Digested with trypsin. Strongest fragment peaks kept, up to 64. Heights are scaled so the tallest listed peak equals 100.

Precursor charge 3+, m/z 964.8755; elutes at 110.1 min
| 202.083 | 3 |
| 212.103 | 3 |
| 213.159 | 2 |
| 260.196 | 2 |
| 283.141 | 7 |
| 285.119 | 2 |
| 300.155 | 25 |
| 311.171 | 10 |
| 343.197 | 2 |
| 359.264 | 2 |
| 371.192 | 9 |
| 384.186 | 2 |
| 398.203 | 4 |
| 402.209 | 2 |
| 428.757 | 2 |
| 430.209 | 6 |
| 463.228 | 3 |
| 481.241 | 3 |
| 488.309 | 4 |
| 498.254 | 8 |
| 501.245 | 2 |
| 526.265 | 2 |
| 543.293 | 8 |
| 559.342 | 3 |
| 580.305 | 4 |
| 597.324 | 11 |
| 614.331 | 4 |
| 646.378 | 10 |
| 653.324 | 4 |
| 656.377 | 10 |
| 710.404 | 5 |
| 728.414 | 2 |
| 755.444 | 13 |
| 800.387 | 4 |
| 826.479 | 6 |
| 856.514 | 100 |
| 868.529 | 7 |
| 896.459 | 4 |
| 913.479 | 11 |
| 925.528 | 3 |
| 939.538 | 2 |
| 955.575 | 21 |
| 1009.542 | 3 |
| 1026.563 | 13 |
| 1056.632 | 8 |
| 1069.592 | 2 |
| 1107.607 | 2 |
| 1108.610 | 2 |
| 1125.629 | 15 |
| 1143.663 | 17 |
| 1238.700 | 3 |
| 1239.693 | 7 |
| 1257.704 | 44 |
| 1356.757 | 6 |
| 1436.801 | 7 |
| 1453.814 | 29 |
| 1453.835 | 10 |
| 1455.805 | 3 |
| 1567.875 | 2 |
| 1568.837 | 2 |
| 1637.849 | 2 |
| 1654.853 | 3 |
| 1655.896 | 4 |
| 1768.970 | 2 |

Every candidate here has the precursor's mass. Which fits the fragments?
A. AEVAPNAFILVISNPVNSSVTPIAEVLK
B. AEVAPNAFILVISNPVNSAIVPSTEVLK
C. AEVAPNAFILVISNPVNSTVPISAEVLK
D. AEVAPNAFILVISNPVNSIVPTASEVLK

C: AEVAPNAFILVISNPVNSTVPISAEVLK. Tally of matched b and y ions: 18 for A, 17 for B, 22 for C and 18 for D.

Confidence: 0.99
Assigned peaks:
- 260.196: y2
- 359.264: y3
- 488.309: y4
- 559.342: y5
- 646.378: y6
- 856.514: y8
- 428.757: y8++
- 955.575: y9
- 1056.632: y10
- 1143.663: y11
- 1257.704: y12
- 1356.757: y13
- 1453.835: y14
- 1567.875: y15
- 300.155: b3
- 371.192: b4
- 653.324: b7
- 800.387: b8
- 913.479: b9
- 1026.563: b10
- 1125.629: b11
- 1238.700: b12
- 1239.693: y12-H2O
- 1436.801: y14-NH3
- 925.528: y18-NH3++
- 896.459: b9-NH3
- 1009.542: b10-NH3
- 1107.607: b11-H2O
- 1108.610: b11-NH3
- 343.197: a4
- 202.083: SN internal
- 212.103: PN internal
- 213.159: LV internal
- 283.141: APN internal
- 311.171: NPV internal
- 398.203: SNPV internal
- 430.209: PNAF internal
- 498.254: PISAE internal
- 543.293: PNAFI internal
- 597.324: PISAEV internal
- 656.377: PNAFIL internal